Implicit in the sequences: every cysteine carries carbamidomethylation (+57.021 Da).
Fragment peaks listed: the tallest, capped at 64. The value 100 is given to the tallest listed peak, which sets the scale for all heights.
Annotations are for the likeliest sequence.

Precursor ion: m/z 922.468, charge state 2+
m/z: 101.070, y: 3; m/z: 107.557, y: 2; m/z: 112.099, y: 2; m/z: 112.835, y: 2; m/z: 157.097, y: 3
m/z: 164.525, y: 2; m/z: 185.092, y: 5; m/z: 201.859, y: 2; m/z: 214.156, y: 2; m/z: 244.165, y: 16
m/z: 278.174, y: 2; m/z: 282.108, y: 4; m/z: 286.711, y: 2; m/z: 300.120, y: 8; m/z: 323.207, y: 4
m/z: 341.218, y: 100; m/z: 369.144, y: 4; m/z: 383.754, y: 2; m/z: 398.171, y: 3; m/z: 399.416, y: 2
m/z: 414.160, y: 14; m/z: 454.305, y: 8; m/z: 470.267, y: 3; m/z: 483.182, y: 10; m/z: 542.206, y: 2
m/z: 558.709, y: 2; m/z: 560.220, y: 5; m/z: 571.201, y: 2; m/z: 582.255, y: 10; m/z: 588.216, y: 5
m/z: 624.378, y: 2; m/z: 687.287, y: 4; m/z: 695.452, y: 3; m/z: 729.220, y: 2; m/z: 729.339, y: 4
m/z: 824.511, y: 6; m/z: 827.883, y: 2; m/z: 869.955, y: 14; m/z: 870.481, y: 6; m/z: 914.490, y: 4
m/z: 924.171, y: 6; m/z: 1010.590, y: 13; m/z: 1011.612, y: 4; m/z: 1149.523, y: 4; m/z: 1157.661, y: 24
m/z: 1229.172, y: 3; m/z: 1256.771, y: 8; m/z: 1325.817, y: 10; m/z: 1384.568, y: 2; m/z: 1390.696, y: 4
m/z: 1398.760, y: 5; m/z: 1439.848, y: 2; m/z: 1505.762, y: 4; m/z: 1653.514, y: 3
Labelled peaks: y3 (341.218) | y10 (1157.661) | y2 (244.165) | b4 (414.160) | y9 (1010.590) | b3 (300.120) | y4 (454.305) | b2 (185.092) | b6 (687.287) | b3-18 (282.108) | y3-18 (323.207) | a2 (157.097) | imm Q (101.070) | y6 (695.452)
Shortlist:
* PSDNCIFSVELQLPPK (prob. 99%)
PTMs: only the fixed ones
Formula: C82H130N20O26S
Monoisotopic mass: 1842.9186 Da
Share of listed intensity explained: 56%
Protein match: Amine oxidase [copper-containing] 2 (AOC2, O75106)

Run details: The sample comes from Homo sapiens. MS/MS fragmentation: HCD.